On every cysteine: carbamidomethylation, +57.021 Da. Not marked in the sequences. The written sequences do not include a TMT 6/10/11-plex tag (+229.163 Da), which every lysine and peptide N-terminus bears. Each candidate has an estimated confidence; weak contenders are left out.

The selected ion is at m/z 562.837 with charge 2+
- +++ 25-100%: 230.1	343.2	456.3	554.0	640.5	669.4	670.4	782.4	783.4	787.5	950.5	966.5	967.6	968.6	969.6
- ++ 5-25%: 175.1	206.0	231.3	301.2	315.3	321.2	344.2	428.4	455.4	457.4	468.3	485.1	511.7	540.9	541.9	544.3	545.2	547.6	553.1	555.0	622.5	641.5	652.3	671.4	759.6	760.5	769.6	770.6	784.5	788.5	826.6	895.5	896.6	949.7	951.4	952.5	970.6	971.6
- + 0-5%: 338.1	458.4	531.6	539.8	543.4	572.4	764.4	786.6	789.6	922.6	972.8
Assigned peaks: y1 at 175.1, y2 at 338.1, y3 at 485.1, y4 at 572.4, y5 at 669.4, y6 at 782.4, b1 at 343.2, b2 at 456.3, b4 at 640.5, b5 at 787.5, b6 at 950.5, y2-NH3 at 321.2, y3-NH3 at 468.3, y5-NH3 at 652.3, y6-H2O at 764.4, b4-H2O at 622.5, a1 at 315.3, a2 at 428.4, a6 at 922.6, parent-H2O²⁺ at 554.0, b2 isotope at 457.4, b4 isotope at 641.5, y5 isotope at 670.4, y6 isotope at 783.4, b5 isotope at 788.5, b6 isotope at 951.4
Suggested sequence: LLPSFYR (confidence 99%)
PTMs: only the fixed ones; Calculated mass: 1123.6593 Da; Cleavages seen: 6 of 6; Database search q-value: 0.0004; Source protein: Permease (Synpcc7942_0518, Q31QW9); Location: 195-201; Species: Synechococcus elongatus; Order taken from the database: none

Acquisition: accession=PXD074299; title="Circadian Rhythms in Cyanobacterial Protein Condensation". Sample from Synechococcus elongatus PCC 7942 = FACHB-805. The digesting enzyme was trypsin. The mass spectrometer used was Orbitrap Fusion Lumos, with CID as the fragmentation method. Expect fragment mass errors of up to 0.5 m/z.